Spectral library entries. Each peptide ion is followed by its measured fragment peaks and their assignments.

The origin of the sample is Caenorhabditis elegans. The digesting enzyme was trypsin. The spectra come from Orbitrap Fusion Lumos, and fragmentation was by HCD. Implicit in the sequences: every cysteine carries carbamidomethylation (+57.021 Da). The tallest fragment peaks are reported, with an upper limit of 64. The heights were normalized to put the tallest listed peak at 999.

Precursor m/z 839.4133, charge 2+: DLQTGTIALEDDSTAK
{117.666, 38}
{129.103, 52} <y(1)-H2O>
{148.076, 59}
{175.119, 68}
{178.250, 116}
{200.141, 67} <y(2)-H2O>
{201.125, 440} <a(2)>
{228.135, 91}
{229.120, 215} <b(2)>
{230.116, 73} <int(QT)>
{246.144, 93}
{319.199, 62} <y(3)>
{325.192, 60}
{341.224, 120}
{357.179, 144} <b(3)>
{406.233, 118} <y(4)>
{438.236, 72}
{458.225, 102} <b(4)>
{521.260, 124} <y(5)>
{551.255, 68}
{598.288, 91} <b(6)-H2O>
{636.287, 164} <y(6)>
{706.349, 88}
{765.332, 307} <y(7)>
{805.962, 72}
{806.965, 199}
{821.393, 65}
{878.417, 370} <y(8)>
{937.404, 169}
{949.454, 999} <y(9)>
{1062.536, 387} <y(10)>
{1119.501, 105}
{1163.582, 200} <y(11)>
{1202.584, 111} <y(12)-H2O>
{1220.606, 378} <y(12)>
{1223.628, 219}
{1321.650, 416} <y(13)>
ID confidence: very high

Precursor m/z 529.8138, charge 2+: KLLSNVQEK
{111.810, 17}
{129.102, 511} <y(1)-H2O>
{133.426, 18}
{134.664, 20}
{137.329, 23}
{144.877, 23}
{147.113, 84} <y(1)>
{165.924, 20}
{178.247, 34}
{183.078, 31}
{197.165, 176}
{200.103, 27}
{225.161, 91} <b(2)-NH3>
{242.187, 93} <b(2)>
{258.114, 42}
{258.145, 73} <y(2)-H2O>
{276.157, 89} <y(2)>
{337.261, 57} <b(3)-H2O>
{338.247, 29} <b(3)-NH3>
{355.272, 66} <b(3)>
{386.202, 52} <y(3)-H2O>
{387.190, 67} <y(3)-NH3>
{404.216, 103} <y(3)>
{414.236, 42} <int(LSNV)>
{503.285, 73} <y(4)>
{520.810, 54} <precursor-H2O 2+>
{521.305, 333} <precursor-NH3 2+>
{539.324, 45} <b(5)-NH3>
{617.330, 80} <y(5)>
{655.415, 76} <b(6)>
{671.348, 29}
{704.361, 418} <y(6)>
{719.745, 28}
{731.397, 34}
{783.472, 42} <b(7)>
{799.432, 36} <y(7)-H2O>
{800.423, 44} <y(7)-NH3>
{817.445, 999} <y(7)>
{842.428, 46}
{859.463, 34}
{895.483, 31}
{912.520, 96} <b(8)>
{913.511, 51} <y(8)-NH3>
{930.529, 641} <y(8)>
{930.728, 46}
{940.530, 31}
ID confidence: very high

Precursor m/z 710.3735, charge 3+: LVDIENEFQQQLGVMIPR
{120.081, 114} <Imm-F>
{136.076, 141}
{147.114, 90}
{153.657, 82}
{174.215, 84}
{175.119, 122} <y(1)>
{178.244, 317}
{180.141, 108}
{185.166, 258} <a(2)>
{213.161, 104} <b(2)>
{255.146, 180} <y(2)-NH3>
{272.173, 167} <y(2)>
{328.188, 157} <b(3)>
{329.182, 96}
{406.154, 92}
{443.207, 109}
{516.299, 274} <y(4)>
{561.281, 107}
{602.515, 98}
{615.380, 138}
{670.842, 137}
{672.390, 999} <y(6)>
{673.385, 286}
{785.477, 330} <y(7)>
{813.414, 179}
{903.381, 156}
{913.528, 258} <y(8)>
ID confidence: very high

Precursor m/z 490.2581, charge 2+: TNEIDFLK
{120.081, 414} <Imm-F>
{129.066, 115}
{129.103, 202} <y(1)-H2O>
{130.086, 229} <y(1)-NH3>
{136.076, 100}
{147.113, 496} <y(1)>
{171.077, 111}
{175.087, 91}
{175.119, 287}
{178.250, 125}
{187.145, 161}
{197.128, 80}
{199.071, 147} <b(2)-NH3>
{199.107, 115}
{215.140, 90}
{216.099, 375} <b(2)>
{217.134, 772}
{245.129, 321}
{260.198, 366} <y(2)>
{263.103, 84}
{272.171, 100}
{288.172, 128}
{288.205, 120}
{294.147, 150}
{328.114, 99} <b(3)-NH3>
{334.162, 151}
{340.153, 85}
{345.142, 142} <b(3)>
{358.156, 102}
{369.699, 443}
{376.186, 109} <int(IDF)>
{383.696, 163}
{392.199, 100}
{395.194, 180}
{405.179, 153}
{407.265, 245} <y(3)>
{413.207, 271}
{419.997, 198}
{472.302, 120}
{476.218, 269}
{481.762, 136}
{521.251, 96}
{522.295, 698} <y(4)>
{570.266, 104}
{588.340, 112}
{590.305, 95}
{623.295, 117}
{625.298, 111}
{626.288, 116}
{635.380, 371} <y(5)>
{649.304, 79}
{665.366, 109}
{720.346, 112}
{735.406, 925}
{738.392, 141}
{764.424, 752} <y(6)>
{765.416, 377}
{766.391, 459}
{851.483, 260}
{861.419, 178}
{865.467, 99}
{878.462, 176} <y(7)>
{879.472, 496}
{882.475, 999}
ID confidence: very high

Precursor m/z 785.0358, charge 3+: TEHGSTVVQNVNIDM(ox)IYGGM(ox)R
{112.327, 159}
{136.076, 237} <Imm-Y>
{147.114, 234}
{159.092, 265}
{160.731, 207}
{175.120, 230} <y(1)>
{178.250, 598}
{218.150, 281}
{228.137, 350}
{232.272, 256}
{243.109, 289}
{258.838, 246}
{286.135, 223}
{298.107, 306}
{338.183, 498}
{368.160, 275} <b(3)>
{402.611, 249}
{436.198, 532} <y(4)>
{527.233, 514}
{535.264, 323} <y(5)-CH4SO>
{595.255, 309} <b(6)-H2O>
{599.263, 868} <y(5)>
{694.319, 565} <b(7)-H2O>
{711.222, 293}
{712.332, 952} <b(7)>
{771.625, 252}
{775.906, 275}
{776.348, 311}
{795.384, 326} <y(7)-CH4SO>
{811.396, 999} <b(8)>
{846.411, 359}
{878.440, 295}
{879.441, 597}
{880.431, 302}
{910.406, 611} <y(8)-CH4SO>
{919.696, 270}
{923.498, 337}
{939.454, 379} <b(9)>
{974.409, 691} <y(8)>
{1042.511, 472}
{1053.497, 649} <b(10)>
{1073.540, 648}
{1124.557, 408}
{1125.542, 375}
{1137.542, 538} <y(10)-CH4SO>
{1165.474, 716}
{1201.524, 543} <y(10)>
{1756.857, 312}
ID confidence: very high